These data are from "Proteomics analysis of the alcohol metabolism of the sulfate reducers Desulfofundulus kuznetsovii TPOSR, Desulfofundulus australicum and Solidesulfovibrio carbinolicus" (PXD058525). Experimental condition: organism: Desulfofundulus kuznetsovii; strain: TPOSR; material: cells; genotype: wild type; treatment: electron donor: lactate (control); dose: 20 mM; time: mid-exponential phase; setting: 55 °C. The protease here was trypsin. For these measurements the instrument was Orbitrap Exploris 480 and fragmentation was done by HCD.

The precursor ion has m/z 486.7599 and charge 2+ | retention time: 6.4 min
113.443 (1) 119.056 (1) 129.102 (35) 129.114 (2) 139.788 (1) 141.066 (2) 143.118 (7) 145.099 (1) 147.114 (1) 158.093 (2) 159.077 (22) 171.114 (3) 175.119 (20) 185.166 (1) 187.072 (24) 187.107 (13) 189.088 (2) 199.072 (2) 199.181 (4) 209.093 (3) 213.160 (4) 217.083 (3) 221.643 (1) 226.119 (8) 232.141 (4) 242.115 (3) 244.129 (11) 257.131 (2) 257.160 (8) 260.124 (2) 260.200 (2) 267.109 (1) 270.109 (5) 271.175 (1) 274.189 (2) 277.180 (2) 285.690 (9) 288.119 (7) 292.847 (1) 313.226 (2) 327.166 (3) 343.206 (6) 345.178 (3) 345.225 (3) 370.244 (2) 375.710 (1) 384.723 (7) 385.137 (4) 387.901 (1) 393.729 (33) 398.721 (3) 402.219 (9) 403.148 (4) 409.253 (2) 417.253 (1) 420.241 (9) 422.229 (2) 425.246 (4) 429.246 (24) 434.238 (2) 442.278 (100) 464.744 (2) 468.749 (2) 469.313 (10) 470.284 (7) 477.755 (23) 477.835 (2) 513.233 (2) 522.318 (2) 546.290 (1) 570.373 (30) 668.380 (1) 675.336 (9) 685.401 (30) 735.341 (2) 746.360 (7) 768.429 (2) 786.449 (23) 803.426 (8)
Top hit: DATDKPLGR
P(correct): 0.99
Modified residues: none | Molecular formula: C40H69N13O15 | Error: +1.7 ppm | Precursor neutral mass: 971.505 Da | Termini: one end was not made by the enzyme | Order not fixed by the main ion series: none
Peak labels: {"175.119": "y1", "232.141": "y2", "345.225": "y3", "442.278": "y4", "221.643": "y4 2+", "570.373": "y5", "285.690": "y5 2+", "685.401": "y6", "343.206": "y6 2+", "786.449": "y7", "393.729": "y7 2+", "429.246": "y8 2+", "187.072": "b2", "288.119": "b3", "403.148": "b4", "158.093": "y1-NH3", "277.180": "y5-NH3 2+", "668.380": "y6-NH3", "384.723": "y7-H2O 2+", "420.241": "y8-H2O 2+", "270.109": "b3-H2O", "385.137": "b4-H2O", "513.233": "b5-H2O", "159.077": "a2", "260.124": "a3", "477.755": "precursor-H2O 2+", "143.118": "internal LG-CO", "171.114": "internal LG", "189.088": "internal TD-CO", "199.072": "internal TD-H2O", "217.083": "internal TD", "244.129": "internal DK", "327.166": "internal TDK-H2O", "345.178": "internal TDK", "129.114": "immonium R"}